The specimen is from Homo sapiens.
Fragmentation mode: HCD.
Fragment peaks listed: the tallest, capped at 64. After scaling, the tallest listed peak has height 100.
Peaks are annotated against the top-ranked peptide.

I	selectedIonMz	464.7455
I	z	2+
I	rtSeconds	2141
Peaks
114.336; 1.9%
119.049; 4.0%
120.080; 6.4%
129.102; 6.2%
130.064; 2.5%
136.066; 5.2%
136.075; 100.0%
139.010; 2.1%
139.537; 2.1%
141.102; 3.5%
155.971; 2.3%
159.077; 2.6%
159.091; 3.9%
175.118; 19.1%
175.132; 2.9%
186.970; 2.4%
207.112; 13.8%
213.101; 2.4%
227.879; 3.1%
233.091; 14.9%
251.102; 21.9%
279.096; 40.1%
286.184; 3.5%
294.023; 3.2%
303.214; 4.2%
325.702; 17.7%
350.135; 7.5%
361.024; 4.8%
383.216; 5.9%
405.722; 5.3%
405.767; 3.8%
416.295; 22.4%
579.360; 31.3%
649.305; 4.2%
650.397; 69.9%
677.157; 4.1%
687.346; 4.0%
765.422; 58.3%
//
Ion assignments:
136.075 imm(Y)
175.118 y1
251.102 a2
279.096 b2
286.184 y2-NH3
303.214 y2
325.702 y5++
350.135 b3
383.216 y6++
416.295 y3
579.360 y4
650.397 y5
765.422 y6
First choice: YDAYLKR (0.99)
PTMs: none; Error: -5.3 ppm; Protein: 5-formyltetrahydrofolate cyclo-ligase (MTHFS, P49914); Location: 153-159; Protein's organism: Homo sapiens; Order taken from the database: none